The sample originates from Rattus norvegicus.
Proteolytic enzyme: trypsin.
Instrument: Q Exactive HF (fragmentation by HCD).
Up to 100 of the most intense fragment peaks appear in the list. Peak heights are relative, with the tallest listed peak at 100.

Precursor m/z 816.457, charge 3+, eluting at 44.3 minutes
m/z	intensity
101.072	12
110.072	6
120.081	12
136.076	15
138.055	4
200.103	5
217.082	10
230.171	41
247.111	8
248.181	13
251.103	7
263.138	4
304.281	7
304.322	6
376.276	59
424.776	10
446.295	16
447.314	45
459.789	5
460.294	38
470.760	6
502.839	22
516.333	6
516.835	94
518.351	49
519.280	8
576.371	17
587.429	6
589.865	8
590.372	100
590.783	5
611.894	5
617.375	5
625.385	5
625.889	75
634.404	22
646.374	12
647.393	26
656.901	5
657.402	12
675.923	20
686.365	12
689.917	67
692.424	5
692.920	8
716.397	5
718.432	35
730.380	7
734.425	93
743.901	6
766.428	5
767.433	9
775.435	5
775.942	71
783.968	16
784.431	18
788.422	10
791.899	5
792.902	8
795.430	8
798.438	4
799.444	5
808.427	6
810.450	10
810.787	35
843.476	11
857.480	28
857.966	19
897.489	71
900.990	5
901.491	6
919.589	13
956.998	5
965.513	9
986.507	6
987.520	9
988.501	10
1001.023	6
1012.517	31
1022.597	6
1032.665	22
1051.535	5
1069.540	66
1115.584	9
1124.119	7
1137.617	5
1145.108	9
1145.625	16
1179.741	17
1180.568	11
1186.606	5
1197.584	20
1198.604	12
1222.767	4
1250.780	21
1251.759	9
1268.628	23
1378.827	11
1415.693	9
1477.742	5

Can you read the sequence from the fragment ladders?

For the precursor at m/z 816.457 in charge state 3+, the neutral mass is 2446.349 Da.

y series, C-terminal residue first, counted from water plus a proton (19.018):
y1 376.276: +357.258 = K(+229.16)
y2 447.314: +71.038 = A
y3 518.351: +71.037 = A
y4 647.393: +129.042 = E
y5 734.425: +87.032 = S
y6 897.489: +163.064 = Y
y7 1012.517: +115.028 = a mass that would fit D
y8 1069.540: +57.023 = G
y9 1197.584: +128.044 = Q
y10 1268.628: +71.044 = A
y11 1415.693: +147.065 = F
Step from the last y ion to MH+: 1031.66 = residues not identified by this step

b ladder as read from the N-terminus, with a proton (1.007) as the base:
b1 587.429: +586.422 = K(+229.16) with the terminal +229.16
b 919.589: +332.160 = residues not identified by this step
b 1032.665: +113.076 = L/I
b 1179.741: +147.076 = F
b 1250.780: +71.039 = A
b 1378.827: +128.047 = Q

Combined: (+229.16)-K(+229.16)[332.160 Da]LFAQG[115.028 Da]YSEAAK(+229.16). These steps give only the mass of each gap. Any L could be I.

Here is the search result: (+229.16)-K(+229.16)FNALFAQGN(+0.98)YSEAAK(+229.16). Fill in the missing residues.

FNA weighs 332.148, for the gap of 332.160.
N(+0.98) weighs 115.027, for the gap of 115.028.
Its calculated mass is 2446.346 Da, and the precursor gives 2446.349.

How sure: near certain
Explained peaks: 101.07 = imm. Q; 120.08 = imm. F; 136.08 = imm. Y; 200.10 = int(AQ); 217.08 = int(SE); 230.17 = whole tag; 251.10 = int(YS); 376.28 = y_1; 424.78 = b_3++; 447.31 = y_2; 460.29 = b_4++; 516.84 = b_5++; 518.35 = y_3; 587.43 = b_1; 590.37 = b_6++; 590.78 = y_9-NH3++; 617.38 = b_7-NH3++; 625.89 = b_7++; 647.39 = y_4; 689.92 = b_8++; 718.43 = b_9++; 734.43 = y_5; 767.43 = b_10-NH3++; 775.94 = b_10++; 791.90 = y_13-NH3++; 810.45 = p-H2O+++; 810.79 = p-NH3+++; 857.48 = b_11++; 897.49 = y_6; 900.99 = b_12++; 901.49 = b_12++ isotope; 919.59 = b_4; 957.00 = b_13-NH3++; 965.51 = b_13++; 1001.02 = b_14++; 1012.52 = y_7; 1032.67 = b_5; 1051.54 = y_8-H2O; 1069.54 = y_8; 1179.74 = b_6; 1180.57 = y_9-NH3; 1197.58 = y_9; 1222.77 = a_7; 1250.78 = b_7; 1268.63 = y_10; 1378.83 = b_8; 1415.69 = y_11